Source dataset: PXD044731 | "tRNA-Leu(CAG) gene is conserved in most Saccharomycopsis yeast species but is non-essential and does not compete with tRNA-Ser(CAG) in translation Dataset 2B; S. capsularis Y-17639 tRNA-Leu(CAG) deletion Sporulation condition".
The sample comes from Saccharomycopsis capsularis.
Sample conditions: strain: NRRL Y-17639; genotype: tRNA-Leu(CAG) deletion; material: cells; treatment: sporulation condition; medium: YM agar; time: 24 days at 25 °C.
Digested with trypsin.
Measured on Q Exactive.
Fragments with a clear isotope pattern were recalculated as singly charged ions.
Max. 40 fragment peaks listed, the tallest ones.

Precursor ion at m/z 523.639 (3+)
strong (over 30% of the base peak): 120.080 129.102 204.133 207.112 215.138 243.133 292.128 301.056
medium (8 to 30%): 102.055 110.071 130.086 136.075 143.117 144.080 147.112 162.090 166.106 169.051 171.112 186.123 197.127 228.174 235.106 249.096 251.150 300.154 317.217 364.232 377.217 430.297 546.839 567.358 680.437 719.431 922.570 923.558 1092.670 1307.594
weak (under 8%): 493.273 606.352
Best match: LESFGLELLHLIGK
Match probability: 0.99
Could also be: none
Mods: none | Molecular formula: C74H121N17O20 | Calculated monoisotopic mass: 1567.8974 Da | Matched intensity: 79% | Residues the ladder does not order: L1-E2, S3-F4, G5-L6, E7-L8
Ions assigned: a2 at 215.138 | immonium F at 120.080 | SF-CO internal at 207.112 | b2 at 243.133 | y2 at 204.133 | SFG internal at 292.128 | y1-H2O at 129.102 | immonium H at 110.071 | immonium E at 102.055 | GL-CO internal at 143.117 | y5 at 567.358 | LLH internal at 364.232 | y1 at 147.112 | SF internal at 235.106 | LH internal at 251.150 | y8 at 922.570 | y3 at 317.217 | GL internal at 171.112 | y1-NH3 at 130.086 | y10 at 1092.670 | y6 at 680.437 | y2-H2O at 186.123 | y4 at 430.297 | GLE internal at 300.154 | y10^2 at 546.839 | ELLH internal at 493.273